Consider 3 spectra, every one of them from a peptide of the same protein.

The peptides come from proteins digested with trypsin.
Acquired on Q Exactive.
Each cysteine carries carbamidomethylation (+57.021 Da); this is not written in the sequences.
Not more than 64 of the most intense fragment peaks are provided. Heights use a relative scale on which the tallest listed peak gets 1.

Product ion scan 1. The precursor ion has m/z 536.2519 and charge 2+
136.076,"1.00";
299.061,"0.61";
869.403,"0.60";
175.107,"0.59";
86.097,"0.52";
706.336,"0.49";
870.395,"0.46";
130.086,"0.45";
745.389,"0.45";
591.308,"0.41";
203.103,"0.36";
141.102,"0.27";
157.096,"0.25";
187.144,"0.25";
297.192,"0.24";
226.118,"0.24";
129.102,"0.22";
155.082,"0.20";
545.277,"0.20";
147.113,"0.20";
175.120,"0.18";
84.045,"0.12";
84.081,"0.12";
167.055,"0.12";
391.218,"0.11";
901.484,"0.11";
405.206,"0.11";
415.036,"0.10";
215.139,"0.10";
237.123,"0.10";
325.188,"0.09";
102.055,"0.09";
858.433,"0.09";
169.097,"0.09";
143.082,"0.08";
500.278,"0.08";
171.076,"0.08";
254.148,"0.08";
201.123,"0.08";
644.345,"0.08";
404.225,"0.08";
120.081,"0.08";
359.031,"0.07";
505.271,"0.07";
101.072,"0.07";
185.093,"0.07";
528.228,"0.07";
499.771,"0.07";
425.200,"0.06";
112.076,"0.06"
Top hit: TTYDSVTER [99%]
Matched peaks: {"imm Y": 136.076, "y7": 869.403, "a2": 175.107, "y6": 706.336, "y5": 591.308, "b2": 203.103, "y1": 175.120, "imm E-H2O": 84.045, "y3": 405.206, "imm E": 102.055, "b2-H2O": 185.093}

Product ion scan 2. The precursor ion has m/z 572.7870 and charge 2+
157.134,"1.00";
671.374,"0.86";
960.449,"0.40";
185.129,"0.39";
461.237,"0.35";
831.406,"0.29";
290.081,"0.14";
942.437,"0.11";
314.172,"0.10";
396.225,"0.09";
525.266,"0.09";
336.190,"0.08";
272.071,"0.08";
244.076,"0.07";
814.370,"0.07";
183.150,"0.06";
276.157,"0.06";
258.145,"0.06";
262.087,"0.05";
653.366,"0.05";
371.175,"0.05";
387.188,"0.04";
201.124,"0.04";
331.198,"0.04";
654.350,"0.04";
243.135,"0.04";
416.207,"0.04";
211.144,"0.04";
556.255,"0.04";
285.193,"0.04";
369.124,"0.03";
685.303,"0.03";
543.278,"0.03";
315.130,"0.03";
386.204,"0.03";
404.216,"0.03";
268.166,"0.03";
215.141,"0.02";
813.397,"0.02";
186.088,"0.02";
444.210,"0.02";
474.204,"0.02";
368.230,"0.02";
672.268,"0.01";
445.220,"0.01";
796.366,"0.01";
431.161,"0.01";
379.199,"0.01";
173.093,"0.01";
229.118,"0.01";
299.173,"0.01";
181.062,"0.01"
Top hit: AIECPLGQEK [99%]
Matched peaks: {"a2": 157.134, "y6": 671.374, "y8": 960.449, "b2": 185.129, "y4": 461.237, "y7": 831.406, "int EC": 290.081, "y8-H2O": 942.437, "b3": 314.172, "int PLGQ": 396.225, "int PLGQE": 525.266, "y6++": 336.190, "int EC-H2O": 272.071, "int PL-CO": 183.150, "y2": 276.157, "y2-H2O": 258.145, "int EC-CO": 262.087, "y6-H2O": 653.366, "int CPL": 371.175, "y3-NH3": 387.188, "y6-NH3": 654.350, "int IE": 243.135, "y7++": 416.207, "int PL": 211.144, "int GQE": 315.130, "y3-H2O": 386.204, "y3": 404.216, "int PLG": 268.166, "int IE-CO": 215.141, "y7-H2O": 813.397, "int GQ": 186.088, "y4-NH3": 444.210, "b4": 474.204, "int LGQ": 299.173}

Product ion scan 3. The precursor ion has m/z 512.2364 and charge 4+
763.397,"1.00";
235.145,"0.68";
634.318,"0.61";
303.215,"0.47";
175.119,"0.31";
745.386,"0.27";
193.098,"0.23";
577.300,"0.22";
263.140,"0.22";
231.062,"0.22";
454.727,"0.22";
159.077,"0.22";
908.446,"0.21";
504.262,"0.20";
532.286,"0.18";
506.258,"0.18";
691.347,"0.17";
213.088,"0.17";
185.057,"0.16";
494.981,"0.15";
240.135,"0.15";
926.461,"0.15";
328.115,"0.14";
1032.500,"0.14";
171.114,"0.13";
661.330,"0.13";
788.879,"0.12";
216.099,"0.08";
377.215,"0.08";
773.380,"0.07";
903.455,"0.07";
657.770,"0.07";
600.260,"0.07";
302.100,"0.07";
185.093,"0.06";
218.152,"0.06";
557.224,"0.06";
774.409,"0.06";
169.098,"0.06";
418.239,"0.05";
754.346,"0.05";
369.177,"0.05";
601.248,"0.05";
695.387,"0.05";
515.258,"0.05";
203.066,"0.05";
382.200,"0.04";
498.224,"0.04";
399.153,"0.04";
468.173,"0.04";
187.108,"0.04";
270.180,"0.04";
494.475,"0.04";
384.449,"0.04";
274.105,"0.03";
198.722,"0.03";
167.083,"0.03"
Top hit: APDDASAEEKEELENDKR [99%]
Matched peaks: {"y2": 303.215, "y1": 175.119, "y4": 532.286, "int PDD": 328.115, "y8": 1032.500, "y5": 661.330, "y13++": 788.879, "y7": 903.455, "int DDA": 302.100, "b6": 557.224, "y6": 774.409, "b2": 169.098, "y3": 418.239, "y4-NH3": 515.258, "b4": 399.153, "int DAS": 274.105}

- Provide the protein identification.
  Uncharacterized protein (THAPSDRAFT_23818, B8C796, Thalassiosira pseudonana).

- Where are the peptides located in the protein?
  TTYDSVTER (161-169), APDDASAEEKEELENDKR (198-215), AIECPLGQEK (289-298).

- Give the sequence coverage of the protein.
  They account for 37 of the protein's 378 residues (10%).